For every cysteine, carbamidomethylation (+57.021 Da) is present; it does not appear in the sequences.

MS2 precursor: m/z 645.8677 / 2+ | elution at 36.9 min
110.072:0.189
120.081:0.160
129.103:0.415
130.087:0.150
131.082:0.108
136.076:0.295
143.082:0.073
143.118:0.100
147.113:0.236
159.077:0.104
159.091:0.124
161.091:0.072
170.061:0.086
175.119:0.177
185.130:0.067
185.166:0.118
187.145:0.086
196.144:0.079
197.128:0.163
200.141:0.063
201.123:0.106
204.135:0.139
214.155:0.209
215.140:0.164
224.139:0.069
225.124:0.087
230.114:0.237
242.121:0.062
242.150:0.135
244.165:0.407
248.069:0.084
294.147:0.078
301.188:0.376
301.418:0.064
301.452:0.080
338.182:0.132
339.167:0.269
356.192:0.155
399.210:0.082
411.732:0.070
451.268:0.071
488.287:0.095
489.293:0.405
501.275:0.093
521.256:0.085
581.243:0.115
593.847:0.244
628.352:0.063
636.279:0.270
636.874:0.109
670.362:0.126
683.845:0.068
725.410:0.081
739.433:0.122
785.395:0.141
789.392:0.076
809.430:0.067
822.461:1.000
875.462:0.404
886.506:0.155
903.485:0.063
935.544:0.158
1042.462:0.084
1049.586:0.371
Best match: QLNLPLNVHSR, probability 99%
Elemental formula: C56H95N19O16; Calculated monoisotopic mass: 1289.7204 Da; Share of listed intensity explained: 31%; Backbone bonds with an ion: 6 of 10
Ion assignments: 110.072 immonium H | 175.119 y(1) | 214.155 a(2) | 224.139 b(2)-H2O | 225.124 b(2)-NH3 | 242.150 b(2) | 338.182 b(3)-H2O | 339.167 b(3)-NH3 | 356.192 b(3) | 399.210 y(3) | 411.732 y(7) 2+ | 451.268 b(4)-H2O | 725.410 y(6) | 822.461 y(7) | 935.544 y(8) | 1049.586 y(9)

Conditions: Source species: Danio rerio. The sample: material: gastrointestinal tract. Digestion was done with trypsin. The fragmentation method was HCD, and the measurements were made on Q Exactive HF.